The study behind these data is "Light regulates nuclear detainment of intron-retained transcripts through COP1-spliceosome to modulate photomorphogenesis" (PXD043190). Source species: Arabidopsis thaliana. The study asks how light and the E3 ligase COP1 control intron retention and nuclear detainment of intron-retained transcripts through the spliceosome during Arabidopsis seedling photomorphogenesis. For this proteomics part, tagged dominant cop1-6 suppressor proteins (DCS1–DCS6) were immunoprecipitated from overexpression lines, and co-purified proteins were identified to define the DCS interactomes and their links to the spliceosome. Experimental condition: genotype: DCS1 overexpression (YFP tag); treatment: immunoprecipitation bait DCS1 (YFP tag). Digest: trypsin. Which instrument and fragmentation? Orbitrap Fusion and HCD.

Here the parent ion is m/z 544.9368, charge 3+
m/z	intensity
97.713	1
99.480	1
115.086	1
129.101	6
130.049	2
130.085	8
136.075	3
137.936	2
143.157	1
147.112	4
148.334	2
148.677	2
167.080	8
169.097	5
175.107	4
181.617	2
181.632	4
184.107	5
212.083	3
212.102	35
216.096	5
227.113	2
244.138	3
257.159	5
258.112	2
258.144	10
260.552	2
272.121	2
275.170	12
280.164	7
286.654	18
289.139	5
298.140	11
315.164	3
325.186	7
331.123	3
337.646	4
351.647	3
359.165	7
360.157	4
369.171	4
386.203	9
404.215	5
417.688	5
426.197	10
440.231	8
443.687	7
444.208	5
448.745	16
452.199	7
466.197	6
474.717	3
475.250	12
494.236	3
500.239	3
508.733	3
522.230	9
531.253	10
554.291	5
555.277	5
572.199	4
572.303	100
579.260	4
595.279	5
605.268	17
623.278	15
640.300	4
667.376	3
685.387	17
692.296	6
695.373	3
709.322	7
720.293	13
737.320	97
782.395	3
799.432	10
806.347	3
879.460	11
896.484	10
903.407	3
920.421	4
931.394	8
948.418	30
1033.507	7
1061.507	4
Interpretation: SRDYTNPNLPAEQK, probability 99%
PTMs: none; Monoisotopic mass: 1631.7903 Da; Precursor mass error: -1.1 ppm; Bond coverage: 12 of 13; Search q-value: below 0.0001; Measured neutral mass: 1631.789 Da
Assignments:
  129.101 y1-H2O
  130.085 y1-NH3
  136.075 imm. Y
  147.112 y1
  169.097 int(PA)
  184.107 int(NP-CO)
  212.102 int(NP)
  216.096 int(TN)
  227.113 b2-NH3
  244.138 b2
  257.159 y2-H2O
  258.144 y2-NH3
  275.170 y2
  286.654 y5^2+
  298.140 int(PAE)
  325.186 int(PNL)
  359.165 b3
  360.157 b6-H2O^2+
  369.171 b6^2+
  386.203 y3-H2O
  404.215 y3
  417.688 b7^2+
  426.197 int(PAEQ)
  440.231 y8-NH3^2+
  448.745 y8^2+
  466.197 b8-NH3^2+
  474.717 b8^2+
  475.250 y4
  494.236 a4
  522.230 b4
  531.253 b9^2+
  554.291 y5-H2O
  555.277 y5-NH3
  572.303 y5
  595.279 a5
  605.268 b5-H2O
  623.278 b5
  667.376 y6-H2O
  685.387 y6
  709.322 a6
  720.293 b6-NH3
  737.320 b6
  782.395 y7-NH3
  799.432 y7
  879.460 y8-NH3
  896.484 y8
  920.421 a8
  931.394 b8-NH3
  948.418 b8
  1033.507 a9
  1061.507 b9